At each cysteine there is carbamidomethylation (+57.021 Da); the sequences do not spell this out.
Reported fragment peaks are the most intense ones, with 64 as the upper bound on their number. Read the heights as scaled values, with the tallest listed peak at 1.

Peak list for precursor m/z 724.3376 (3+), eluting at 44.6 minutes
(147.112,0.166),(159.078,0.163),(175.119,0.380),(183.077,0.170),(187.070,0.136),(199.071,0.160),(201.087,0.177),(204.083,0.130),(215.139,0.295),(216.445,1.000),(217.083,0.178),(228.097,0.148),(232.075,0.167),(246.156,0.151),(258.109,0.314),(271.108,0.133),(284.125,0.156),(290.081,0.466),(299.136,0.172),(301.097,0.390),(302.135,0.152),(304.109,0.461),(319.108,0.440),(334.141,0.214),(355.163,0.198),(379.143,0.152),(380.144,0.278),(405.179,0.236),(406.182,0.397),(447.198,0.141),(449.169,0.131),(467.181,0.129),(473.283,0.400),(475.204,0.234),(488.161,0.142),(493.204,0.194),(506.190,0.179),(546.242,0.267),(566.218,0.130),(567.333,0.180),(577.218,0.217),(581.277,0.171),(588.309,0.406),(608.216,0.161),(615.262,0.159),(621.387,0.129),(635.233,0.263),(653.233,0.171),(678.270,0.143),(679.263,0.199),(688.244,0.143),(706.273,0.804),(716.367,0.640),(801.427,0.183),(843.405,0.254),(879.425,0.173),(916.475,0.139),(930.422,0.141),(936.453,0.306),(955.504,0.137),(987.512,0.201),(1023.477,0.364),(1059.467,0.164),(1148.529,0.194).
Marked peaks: 716.367 [y6], 588.309 [y5], 473.283 [y4], 175.119 [y1], 1023.477 [y9], 936.453 [y8], 215.139 [a2], 843.405 [b7-H2O], 1148.529 [b10], 879.425 [y7], 1059.467 [b9-H2O], 246.156 [y2]
Matches:
1. ELEDRFASEASGYQDNIAR 0.90
Modifications: none
Molecular formula: C91H139N27O35
Calculated monoisotopic mass: 2169.9927 Da
Precursor mass error: -0.8 ppm
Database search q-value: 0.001
Protein's organism: Bos taurus

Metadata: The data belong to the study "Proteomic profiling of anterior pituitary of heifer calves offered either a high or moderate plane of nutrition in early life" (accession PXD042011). Taxonomy: Bos taurus. The sample: material: anterior pituitary; time: 21 weeks of age. Protease: trypsin. Note that the data were acquired on Q Exactive HF with HCD fragmentation.